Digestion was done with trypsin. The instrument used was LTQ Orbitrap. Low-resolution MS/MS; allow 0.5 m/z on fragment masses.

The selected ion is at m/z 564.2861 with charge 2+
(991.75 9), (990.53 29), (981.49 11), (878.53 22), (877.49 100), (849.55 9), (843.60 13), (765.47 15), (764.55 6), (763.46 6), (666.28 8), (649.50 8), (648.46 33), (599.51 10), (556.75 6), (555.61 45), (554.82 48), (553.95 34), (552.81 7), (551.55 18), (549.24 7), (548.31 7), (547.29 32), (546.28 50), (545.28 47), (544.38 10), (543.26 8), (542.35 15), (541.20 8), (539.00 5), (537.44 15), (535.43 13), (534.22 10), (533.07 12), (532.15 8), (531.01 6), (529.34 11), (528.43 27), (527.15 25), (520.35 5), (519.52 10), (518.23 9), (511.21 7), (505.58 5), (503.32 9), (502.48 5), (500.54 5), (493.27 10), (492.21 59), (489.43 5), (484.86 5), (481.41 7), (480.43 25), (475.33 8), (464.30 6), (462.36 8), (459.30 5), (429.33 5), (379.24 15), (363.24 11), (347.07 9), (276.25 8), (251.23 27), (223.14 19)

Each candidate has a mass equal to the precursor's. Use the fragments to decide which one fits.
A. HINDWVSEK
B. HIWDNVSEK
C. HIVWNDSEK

Result: A, HINDWVSEK.

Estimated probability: 99%
What each peak is: y7+ 877.49, precursor-H2O++ 554.82, y5+ 648.46, y8+ 990.53, b2+ 251.23, b4+ 480.43, y7+ M+1 878.53, a2+ 223.14, b6+ 765.47, b8+ 981.49, y3+ 363.24, y4+ 462.36, y2+ 276.25, b5+ 666.28, y5+ M+1 649.50, b4+ M+1 481.41, y6+ 763.46